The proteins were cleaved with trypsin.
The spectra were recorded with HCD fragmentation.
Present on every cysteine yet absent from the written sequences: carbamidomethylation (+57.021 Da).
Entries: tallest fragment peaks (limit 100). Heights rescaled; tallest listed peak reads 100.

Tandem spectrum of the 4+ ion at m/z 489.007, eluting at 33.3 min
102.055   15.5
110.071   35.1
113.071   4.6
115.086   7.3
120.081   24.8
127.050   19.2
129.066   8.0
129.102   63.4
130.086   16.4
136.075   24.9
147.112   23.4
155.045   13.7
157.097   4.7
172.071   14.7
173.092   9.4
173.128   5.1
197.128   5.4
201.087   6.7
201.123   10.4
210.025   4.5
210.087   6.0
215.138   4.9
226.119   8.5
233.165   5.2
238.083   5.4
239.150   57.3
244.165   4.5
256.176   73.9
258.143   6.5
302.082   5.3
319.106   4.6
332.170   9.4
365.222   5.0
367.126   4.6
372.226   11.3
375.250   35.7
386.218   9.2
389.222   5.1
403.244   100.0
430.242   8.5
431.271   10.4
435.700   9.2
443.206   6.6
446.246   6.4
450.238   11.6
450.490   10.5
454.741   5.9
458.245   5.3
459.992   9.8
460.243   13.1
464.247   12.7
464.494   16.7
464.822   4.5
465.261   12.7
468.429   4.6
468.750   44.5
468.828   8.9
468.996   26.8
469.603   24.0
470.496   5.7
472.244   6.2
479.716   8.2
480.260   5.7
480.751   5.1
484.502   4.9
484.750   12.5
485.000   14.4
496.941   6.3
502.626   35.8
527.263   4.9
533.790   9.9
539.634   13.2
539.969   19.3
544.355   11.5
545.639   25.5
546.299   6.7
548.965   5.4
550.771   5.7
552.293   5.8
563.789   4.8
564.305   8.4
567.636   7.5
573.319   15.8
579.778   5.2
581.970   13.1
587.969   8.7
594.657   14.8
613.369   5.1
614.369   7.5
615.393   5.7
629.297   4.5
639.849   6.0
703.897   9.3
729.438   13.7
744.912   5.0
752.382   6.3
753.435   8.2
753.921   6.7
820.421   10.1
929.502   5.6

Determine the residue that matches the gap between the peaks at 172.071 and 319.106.
The difference is 147.035, which corresponds to methionine (M) with oxidation, residue mass 147.035.

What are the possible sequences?
GNM(+15.99)EVARIHAENAIRQK (confidence 0.99)

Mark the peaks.
147.112 = y1, 431.271 = y3, 544.355 = y4, 615.393 = y5, 729.438 = y6, 365.222 = y6++, 465.261 = y8++, 533.790 = y9++, 703.897 = y12++, 469.603 = y12+++, 753.435 = y13++, 502.626 = y13+++, 545.639 = y14+++, 594.657 = y15+++, 172.071 = b2, 319.106 = b3, 129.102 = y1-H2O, 130.086 = y1-NH3, 258.143 = y2-NH3, 155.045 = b2-NH3, 302.082 = b3-NH3, 484.502 = precursor-H2O++++, 484.750 = precursor-NH3++++, 102.055 = immonium E, 110.071 = immonium H, 485.000 = precursor-NH3++++ 13C

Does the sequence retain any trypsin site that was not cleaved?
2 missed: after R7 and R15.

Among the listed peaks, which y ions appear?
y1, y3, y4, y5, y6, y8, y9, y12, y13, y14 and y15.